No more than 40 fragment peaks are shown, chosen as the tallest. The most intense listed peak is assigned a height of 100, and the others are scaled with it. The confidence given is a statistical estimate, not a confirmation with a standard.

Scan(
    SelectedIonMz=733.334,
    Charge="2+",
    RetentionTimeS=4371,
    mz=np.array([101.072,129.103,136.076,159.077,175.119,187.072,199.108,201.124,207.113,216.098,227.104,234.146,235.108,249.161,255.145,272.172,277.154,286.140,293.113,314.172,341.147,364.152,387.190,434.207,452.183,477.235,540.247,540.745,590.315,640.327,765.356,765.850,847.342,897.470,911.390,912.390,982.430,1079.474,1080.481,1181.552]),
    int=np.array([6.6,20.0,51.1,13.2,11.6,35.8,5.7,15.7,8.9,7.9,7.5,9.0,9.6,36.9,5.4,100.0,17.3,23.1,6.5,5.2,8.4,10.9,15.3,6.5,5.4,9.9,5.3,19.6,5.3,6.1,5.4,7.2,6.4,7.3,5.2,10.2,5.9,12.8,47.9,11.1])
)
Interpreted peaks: 175.119 -> y1 +R, 272.172 -> y2 +P, 434.207 -> y7++, 982.430 -> y8 +D, 199.108 -> b2 +TP, 1079.474 -> b10, 255.145 -> y2-NH3, 286.140 -> internal TPS, 136.076 -> immonium Y
Matches: {"TPTPSDLYCTDPR": "likely", "TPTSPDLYCTDPR": "long shot"}
The order of two neighbouring residues is in doubt.
Observed mass: 1464.653 Da

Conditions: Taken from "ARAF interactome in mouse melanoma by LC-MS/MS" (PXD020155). Taxonomy: Mus musculus. Recorded for this sample: strain: NRAS-mutated mouse melanoma cells; material: cultured melanoma cells; medium: HAM F-12 with 10% fetal bovine serum; extract: anti-ARAF immunoprecipitation, on-bead tryptic digest. Protease used: trypsin. Instrument: Q Exactive HF-X, HCD.